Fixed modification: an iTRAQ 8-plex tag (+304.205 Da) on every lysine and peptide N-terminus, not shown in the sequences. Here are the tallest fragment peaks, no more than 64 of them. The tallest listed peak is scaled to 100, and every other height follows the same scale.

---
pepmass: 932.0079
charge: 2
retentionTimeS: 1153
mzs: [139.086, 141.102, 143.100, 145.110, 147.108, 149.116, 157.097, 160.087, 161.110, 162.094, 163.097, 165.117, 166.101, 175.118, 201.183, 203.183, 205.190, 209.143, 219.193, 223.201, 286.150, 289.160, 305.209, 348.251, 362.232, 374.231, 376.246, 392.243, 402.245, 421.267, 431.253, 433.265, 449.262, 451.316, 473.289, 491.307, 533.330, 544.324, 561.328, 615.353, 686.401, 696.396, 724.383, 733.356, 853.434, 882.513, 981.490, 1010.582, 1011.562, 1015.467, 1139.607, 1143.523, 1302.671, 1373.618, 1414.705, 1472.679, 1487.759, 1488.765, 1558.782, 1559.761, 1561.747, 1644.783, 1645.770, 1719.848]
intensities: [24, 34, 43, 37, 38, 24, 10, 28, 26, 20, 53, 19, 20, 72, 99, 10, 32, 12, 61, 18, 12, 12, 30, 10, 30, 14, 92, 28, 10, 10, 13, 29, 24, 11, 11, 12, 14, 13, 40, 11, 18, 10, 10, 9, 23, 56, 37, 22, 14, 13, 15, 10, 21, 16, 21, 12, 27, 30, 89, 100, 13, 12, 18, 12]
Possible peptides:
1) AGQYEQPVAAAAVQR [0.99]
PTMs: only the fixed ones; Molecular formula: C74[13C]7H131N24[15N]O25; Calculated monoisotopic mass: 1861.9953 Da; Mass error: +3.2 ppm; Intensity explained: 34%; Backbone bonds with an ion: 12 of 14; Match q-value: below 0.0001
Matched peaks: y1 +R at 175.118, y3 +VQ at 402.245, y4 +A at 473.289, y5 +A at 544.324, y6 +A at 615.353, y7 +A at 686.401, y9 +PV at 882.513, y10 +Q at 1010.582, y11 +E at 1139.607, y12 +Y at 1302.671, y14 +GQ at 1487.759, b1 +A at 376.246, b2 +G at 433.265, b3 +Q at 561.328, b4 +Y at 724.383, b5 +E at 853.434, b6 +Q at 981.490, y2-NH3 at 286.150, a1 at 348.251, a3 at 533.330, a4 at 696.396, y14 iso1 at 1488.765

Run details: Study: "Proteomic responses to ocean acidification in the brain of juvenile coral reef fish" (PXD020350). Source organism: Acanthochromis polyacanthus. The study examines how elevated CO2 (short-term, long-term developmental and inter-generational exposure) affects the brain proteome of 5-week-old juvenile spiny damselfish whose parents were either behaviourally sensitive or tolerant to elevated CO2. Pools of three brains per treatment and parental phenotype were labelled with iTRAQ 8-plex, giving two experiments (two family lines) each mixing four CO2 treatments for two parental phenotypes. Protein cleavage by trypsin. Note that the instrument was Q Exactive HF.